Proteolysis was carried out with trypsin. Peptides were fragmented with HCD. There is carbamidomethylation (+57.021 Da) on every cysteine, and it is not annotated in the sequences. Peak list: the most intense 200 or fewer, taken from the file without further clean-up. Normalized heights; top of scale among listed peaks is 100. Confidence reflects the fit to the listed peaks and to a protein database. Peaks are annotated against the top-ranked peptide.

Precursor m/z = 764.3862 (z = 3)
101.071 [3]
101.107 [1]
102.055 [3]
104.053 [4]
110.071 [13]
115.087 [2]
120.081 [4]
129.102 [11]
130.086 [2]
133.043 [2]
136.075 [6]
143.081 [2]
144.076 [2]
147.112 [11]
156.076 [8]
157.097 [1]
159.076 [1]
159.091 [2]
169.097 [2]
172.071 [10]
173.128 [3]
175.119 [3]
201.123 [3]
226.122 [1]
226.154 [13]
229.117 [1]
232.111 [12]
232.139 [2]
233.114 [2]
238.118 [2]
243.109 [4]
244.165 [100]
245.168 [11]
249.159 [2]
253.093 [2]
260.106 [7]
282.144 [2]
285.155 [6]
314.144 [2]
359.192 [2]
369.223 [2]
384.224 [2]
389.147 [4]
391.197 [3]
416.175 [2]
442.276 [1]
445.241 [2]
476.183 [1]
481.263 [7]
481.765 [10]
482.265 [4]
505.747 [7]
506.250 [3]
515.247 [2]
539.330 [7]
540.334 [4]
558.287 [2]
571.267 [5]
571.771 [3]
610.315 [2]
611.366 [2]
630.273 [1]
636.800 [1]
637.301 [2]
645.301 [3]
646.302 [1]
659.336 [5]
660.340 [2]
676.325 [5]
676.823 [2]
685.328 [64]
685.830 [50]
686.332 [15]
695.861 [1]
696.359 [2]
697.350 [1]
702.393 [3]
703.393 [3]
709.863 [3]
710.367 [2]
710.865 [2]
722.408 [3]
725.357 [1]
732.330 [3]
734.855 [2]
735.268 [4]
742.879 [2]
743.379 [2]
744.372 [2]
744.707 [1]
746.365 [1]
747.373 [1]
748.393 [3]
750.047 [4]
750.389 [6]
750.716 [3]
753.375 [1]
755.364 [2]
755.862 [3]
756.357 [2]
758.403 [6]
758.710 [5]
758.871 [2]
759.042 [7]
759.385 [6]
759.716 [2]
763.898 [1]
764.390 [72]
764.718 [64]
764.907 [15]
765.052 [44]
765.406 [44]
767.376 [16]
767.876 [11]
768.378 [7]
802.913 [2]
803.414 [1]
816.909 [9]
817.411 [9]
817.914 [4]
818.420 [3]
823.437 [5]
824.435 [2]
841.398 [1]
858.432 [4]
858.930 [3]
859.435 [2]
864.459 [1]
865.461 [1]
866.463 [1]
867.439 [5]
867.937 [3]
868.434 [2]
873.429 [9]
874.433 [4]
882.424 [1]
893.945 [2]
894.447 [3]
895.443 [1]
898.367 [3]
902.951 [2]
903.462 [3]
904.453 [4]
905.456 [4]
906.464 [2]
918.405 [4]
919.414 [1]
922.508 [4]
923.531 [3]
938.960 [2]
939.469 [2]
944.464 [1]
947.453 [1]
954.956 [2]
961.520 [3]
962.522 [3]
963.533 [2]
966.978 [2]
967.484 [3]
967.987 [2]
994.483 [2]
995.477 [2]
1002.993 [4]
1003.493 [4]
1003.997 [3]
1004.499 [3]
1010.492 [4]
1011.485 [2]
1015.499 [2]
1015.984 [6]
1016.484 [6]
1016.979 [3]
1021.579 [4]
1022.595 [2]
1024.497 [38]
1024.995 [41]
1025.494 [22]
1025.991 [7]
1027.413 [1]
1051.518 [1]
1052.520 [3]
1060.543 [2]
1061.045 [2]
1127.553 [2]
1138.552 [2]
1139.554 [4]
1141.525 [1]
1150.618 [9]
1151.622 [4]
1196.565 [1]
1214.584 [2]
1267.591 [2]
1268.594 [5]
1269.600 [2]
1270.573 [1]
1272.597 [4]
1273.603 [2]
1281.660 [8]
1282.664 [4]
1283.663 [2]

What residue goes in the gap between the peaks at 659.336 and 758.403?
Peak-to-peak difference 99.067; matches valine (V), residue mass 99.068.

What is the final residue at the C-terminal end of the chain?
K, that is, lysine.

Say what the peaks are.
147.11 -> y1 +K, 244.17 -> y2 +P, 359.19 -> y3 +D, 558.29 -> y5 +AQ, 659.34 -> y6 +T, 758.40 -> y7 +V, 873.43 -> y8 +D, 1010.49 -> y9 +H, 505.75 -> y9^2, 1141.53 -> y10 +M, 571.27 -> y10^2, 1270.57 -> y11 +E, 685.33 -> y12^2 +V, 734.86 -> y13^2 +V, 1060.54 -> y19^2, 172.07 -> b1 +[Carbamyl]-Q, 285.16 -> b2 +L, 384.22 -> b3 +V, 611.37 -> b5 +AR, 823.44 -> b7 +PD, 922.51 -> b8 +V, 1021.58 -> b9 +V, 1150.62 -> b10 +E, 1281.66 -> b11 +M, 709.86 -> b12^2 +H, 767.38 -> b13^2 +D, 816.91 -> b14^2 +V, 867.44 -> b15^2 +T, 902.95 -> b16^2 +A, 966.98 -> b17^2 +Q, 1024.50 -> b18^2 +D, 129.10 -> y1-H2O, 130.09 -> y1-NH3, 226.15 -> y2-H2O, 858.43 -> b15-H2O^2, 893.95 -> b16-H2O^2, 894.45 -> b16-NH3^2, 1015.50 -> b18-H2O^2, 1015.98 -> b18-NH3^2, 144.08 -> a1, 758.71 -> p-NH3^3, 764.39 -> p^3, 173.13 -> internal VT-CO, 201.12 -> internal VT, 229.12 -> internal VE, 253.09 -> internal HD, 416.18 -> internal TAQD, 101.07 -> Q immonium, 101.11 -> K immonium, 102.06 -> E immonium, 104.05 -> M immonium, 110.07 -> H immonium, 245.17 -> y2 13C, 506.25 -> y9^2 13C, 571.77 -> y10^2 13C, 660.34 -> y6 13C, 685.83 -> y12^2 13C, 686.33 -> y12^2 13C2, 710.37 -> b12^2 13C, 710.87 -> b12^2 13C2, 759.04 -> p-NH3^3 13C, 767.88 -> b13^2 13C, 768.38 -> b13^2 13C2, 817.41 -> b14^2 13C, 817.91 -> b14^2 13C2, 818.42 -> b14^2 13C3, 824.44 -> b7 13C, 858.93 -> b15-H2O^2 13C, 859.44 -> b15-H2O^2 13C2, 867.94 -> b15^2 13C, 868.43 -> b15^2 13C2, 874.43 -> y8 13C, 967.48 -> b17^2 13C, 967.99 -> b17^2 13C2, 1016.48 -> b18-NH3^2 13C, 1016.98 -> b18-NH3^2 13C2, 1025.00 -> b18^2 13C, 1025.49 -> b18^2 13C2, 1025.99 -> b18^2 13C3, 1061.05 -> y19^2 13C, 1151.62 -> b10 13C, 1282.66 -> b11 13C, 1283.66 -> b11 13C2

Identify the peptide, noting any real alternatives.
* [Carbamyl]-QLVARPDVVEMHDVTAQDPK [0.99]

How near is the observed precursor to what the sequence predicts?
Theoretical m/z 764.3865; mass error -0.4 ppm.

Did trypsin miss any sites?
None present.

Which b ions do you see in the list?
b1, b2, b3, b5, b7, b8, b9, b10, b11, b12, b13, b14, b15, b16, b17 and b18.

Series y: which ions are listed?
y1, y2, y3, y5, y6, y7, y8, y9, y10, y11, y12, y13 and y19.